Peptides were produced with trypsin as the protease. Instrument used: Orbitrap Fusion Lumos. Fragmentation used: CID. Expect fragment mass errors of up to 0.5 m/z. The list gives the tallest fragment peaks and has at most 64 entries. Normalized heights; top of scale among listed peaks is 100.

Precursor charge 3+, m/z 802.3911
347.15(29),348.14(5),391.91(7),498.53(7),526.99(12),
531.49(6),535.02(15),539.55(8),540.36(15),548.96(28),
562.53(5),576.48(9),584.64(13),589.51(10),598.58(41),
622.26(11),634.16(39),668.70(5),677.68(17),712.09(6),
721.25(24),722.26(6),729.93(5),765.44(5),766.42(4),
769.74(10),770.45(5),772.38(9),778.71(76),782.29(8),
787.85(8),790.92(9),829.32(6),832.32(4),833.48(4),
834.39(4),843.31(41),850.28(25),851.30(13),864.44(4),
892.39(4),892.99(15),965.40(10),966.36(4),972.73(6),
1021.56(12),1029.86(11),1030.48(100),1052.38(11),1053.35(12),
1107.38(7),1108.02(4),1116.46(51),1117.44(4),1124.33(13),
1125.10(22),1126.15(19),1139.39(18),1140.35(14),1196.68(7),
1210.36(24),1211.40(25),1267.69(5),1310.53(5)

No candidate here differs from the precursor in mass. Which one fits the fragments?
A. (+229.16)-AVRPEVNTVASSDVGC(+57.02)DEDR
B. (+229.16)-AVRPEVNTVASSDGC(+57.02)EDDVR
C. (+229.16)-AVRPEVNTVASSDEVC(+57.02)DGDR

It is C, (+229.16)-AVRPEVNTVASSDEVC(+57.02)DGDR.

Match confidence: very high, 99%
Explained peaks: 347.15 is y(3) | 622.26 is y(5) | 721.25 is y(6) | 850.28 is y(7) | 965.40 is y(8) | 1052.38 is y(9) | 1139.39 is y(10) | 1210.36 is y(11) | 1053.35 is y(19)^2 | 782.29 is b(5) | 391.91 is b(5)^2 | 548.96 is b(8)^2 | 598.58 is b(9)^2 | 634.16 is b(10)^2 | 677.68 is b(11)^2 | 778.71 is b(13)^2 | 843.31 is b(14)^2 | 892.39 is b(15)^2 | 972.73 is b(16)^2 | 1030.48 is b(17)^2 | 1116.46 is b(19)^2 | 832.32 is y(7)-H2O | 765.44 is b(5)-NH3 | 864.44 is b(6)-NH3 | 722.26 is y(6) iso1 | 851.30 is y(7) iso1 | 966.36 is y(8) iso1 | 1140.35 is y(10) iso1